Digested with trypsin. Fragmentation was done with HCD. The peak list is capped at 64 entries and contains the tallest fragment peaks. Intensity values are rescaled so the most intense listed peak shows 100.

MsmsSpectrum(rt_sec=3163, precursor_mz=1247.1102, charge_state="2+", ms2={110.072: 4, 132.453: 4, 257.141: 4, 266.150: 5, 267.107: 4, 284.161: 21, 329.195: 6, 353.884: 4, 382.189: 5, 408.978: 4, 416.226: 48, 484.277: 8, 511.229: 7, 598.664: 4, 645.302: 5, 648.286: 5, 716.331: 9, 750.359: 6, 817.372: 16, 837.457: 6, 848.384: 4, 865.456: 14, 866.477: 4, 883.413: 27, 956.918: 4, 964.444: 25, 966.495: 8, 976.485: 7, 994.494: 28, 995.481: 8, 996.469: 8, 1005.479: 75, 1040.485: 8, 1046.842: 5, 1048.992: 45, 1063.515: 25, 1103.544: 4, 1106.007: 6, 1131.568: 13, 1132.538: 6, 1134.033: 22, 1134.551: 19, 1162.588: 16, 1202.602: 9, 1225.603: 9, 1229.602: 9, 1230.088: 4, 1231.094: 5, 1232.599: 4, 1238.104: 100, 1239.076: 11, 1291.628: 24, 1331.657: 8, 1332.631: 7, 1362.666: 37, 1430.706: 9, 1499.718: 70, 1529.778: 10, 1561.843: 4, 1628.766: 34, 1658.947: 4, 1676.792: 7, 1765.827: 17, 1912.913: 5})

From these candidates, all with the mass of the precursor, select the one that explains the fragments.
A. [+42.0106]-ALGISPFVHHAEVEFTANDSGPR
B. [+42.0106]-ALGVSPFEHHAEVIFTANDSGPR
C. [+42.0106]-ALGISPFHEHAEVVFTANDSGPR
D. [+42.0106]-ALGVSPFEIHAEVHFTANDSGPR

Option C, [+42.0106]-ALGISPFHEHAEVVFTANDSGPR.

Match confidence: very strong, 99%
Marked peaks:
| m/z | ion |
|---|---|
| 1238.104 | precursor-H2O++ |
| 1005.479 | y(18)++ |
| 1499.718 | y(14) |
| 416.226 | y(4) |
| 1048.992 | y(19)++ |
| 1362.666 | y(13) |
| 1628.766 | y(15) |
| 994.494 | b(9) |
| 883.413 | y(16)++ |
| 1063.515 | y(10) |
| 964.444 | y(9) |
| 1291.628 | y(12) |
| 1134.033 | y(21)++ |
| 284.161 | b(3) |
| 1765.827 | y(16) |
| 1162.588 | y(11) |
| 817.372 | y(8) |
| 865.456 | b(8) |
| 1131.568 | b(10) |
| 1529.778 | b(14) |
| 1202.602 | b(11) |
| 716.331 | y(7) |
| 1430.706 | b(13) |
| 996.469 | y(18)-H2O++ |
| 484.277 | b(5) |
| 1040.485 | y(19)-NH3++ |
| 976.485 | b(9)-H2O |
| 511.229 | PFHE internal |
| 750.359 | y(14)++ |
| 837.457 | a(8) |
| 329.195 | y(3) |
| 648.286 | PFHEH internal |
| 382.189 | PFH internal |
| 645.302 | y(6) |
| 266.150 | b(3)-H2O |
| 1912.913 | y(17) |
| 267.107 | HE internal |
| 110.072 | immonium H |